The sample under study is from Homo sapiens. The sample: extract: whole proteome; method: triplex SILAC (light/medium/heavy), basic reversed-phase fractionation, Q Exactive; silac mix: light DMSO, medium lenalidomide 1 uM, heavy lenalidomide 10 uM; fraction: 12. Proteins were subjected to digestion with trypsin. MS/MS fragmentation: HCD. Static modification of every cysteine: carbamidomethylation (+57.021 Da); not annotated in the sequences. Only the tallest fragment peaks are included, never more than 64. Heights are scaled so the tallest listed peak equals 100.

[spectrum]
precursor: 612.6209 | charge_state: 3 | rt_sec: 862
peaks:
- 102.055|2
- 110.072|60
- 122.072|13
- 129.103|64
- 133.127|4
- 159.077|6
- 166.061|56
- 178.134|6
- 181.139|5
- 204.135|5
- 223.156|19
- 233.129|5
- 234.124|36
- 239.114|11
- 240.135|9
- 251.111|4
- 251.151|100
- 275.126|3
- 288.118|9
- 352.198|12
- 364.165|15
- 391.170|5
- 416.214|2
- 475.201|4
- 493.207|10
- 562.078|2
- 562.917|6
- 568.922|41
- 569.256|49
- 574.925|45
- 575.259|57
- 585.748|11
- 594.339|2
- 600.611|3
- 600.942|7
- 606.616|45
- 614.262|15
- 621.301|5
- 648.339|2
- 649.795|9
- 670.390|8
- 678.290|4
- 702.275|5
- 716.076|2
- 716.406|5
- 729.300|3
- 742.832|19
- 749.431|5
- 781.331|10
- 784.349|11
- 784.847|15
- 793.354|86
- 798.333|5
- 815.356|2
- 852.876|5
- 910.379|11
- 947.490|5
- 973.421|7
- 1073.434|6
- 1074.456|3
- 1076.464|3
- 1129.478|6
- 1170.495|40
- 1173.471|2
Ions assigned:
* 204.135 = y2
* 364.165 = y3
* 493.207 = y4
* 621.301 = y5
* 781.331 = y6
* 391.170 = y6++
* 910.379 = y7
* 1073.434 = y8
* 1170.495 = y9
* 585.748 = y9++
* 649.795 = y10++
* 742.832 = y12++
* 793.354 = y13++
* 574.925 = y14+++
* 251.151 = b2
* 352.198 = b3
* 129.103 = y1-H2O
* 475.201 = y4-H2O
* 784.349 = y13-H2O++
* 784.847 = y13-NH3++
* 852.876 = y14-H2O++
* 648.339 = b6-H2O
* 223.156 = a2
* 606.616 = prec-H2O+++
* 159.077 = int(TG)
* 239.114 = int(HT)
* 288.118 = int(TGE)
* 416.214 = int(TGEK)
* 678.290 = int(PYECK)
* 102.055 = imm. E
* 110.072 = imm. H
* 575.259 = y14+++ iso1
Top candidate: LHTGEKPYECKECGK - 50% or IHTGEKPYECKECGK - 50%
These differ only by I and L, which have the same mass.